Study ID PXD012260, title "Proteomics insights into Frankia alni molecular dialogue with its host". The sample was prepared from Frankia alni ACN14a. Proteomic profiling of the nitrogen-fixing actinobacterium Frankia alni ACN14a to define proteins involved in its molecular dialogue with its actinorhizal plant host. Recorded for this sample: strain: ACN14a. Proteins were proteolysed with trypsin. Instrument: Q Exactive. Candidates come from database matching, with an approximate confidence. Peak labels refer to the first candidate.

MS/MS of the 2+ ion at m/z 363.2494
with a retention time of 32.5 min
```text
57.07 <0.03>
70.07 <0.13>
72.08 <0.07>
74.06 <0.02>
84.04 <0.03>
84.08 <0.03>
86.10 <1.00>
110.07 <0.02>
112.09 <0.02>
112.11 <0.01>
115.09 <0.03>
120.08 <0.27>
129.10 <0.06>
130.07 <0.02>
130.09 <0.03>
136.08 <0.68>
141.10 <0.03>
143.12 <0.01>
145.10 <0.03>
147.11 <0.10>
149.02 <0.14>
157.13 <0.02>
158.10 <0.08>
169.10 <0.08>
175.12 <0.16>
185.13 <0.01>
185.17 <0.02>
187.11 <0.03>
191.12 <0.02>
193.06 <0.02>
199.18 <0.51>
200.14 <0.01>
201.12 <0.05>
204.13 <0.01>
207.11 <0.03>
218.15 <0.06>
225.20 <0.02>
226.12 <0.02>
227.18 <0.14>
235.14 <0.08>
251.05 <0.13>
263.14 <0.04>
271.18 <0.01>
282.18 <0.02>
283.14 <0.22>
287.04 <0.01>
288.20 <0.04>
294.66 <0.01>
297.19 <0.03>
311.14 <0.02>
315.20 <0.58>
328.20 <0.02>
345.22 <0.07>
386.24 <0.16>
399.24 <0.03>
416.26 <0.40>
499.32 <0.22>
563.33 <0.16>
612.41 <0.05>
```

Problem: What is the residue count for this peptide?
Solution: 7 residues in total.

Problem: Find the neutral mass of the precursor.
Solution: The calculation (m/z − 1.00728) × 2 returns 724.484 Da.

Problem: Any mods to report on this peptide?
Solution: No modification to report.

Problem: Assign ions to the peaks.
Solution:
70.07 → imm P
84.08 → imm K-NH3
86.10 → imm L/I
129.10 → y1-H2O
130.09 → y1-NH3
141.10 → internal-AP-CO
147.11 → y1
157.13 → internal-LA-CO
169.10 → internal-AP
185.13 → internal-LA
199.18 → a2
200.14 → y2-H2O
201.12 → y2-NH3
218.15 → y2
227.18 → b2
282.18 → internal-LAP
297.19 → y3-H2O
315.20 → y3
386.24 → y4
499.32 → y5
612.41 → y6

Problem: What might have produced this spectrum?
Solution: LLLAPAK
Certainty: 99%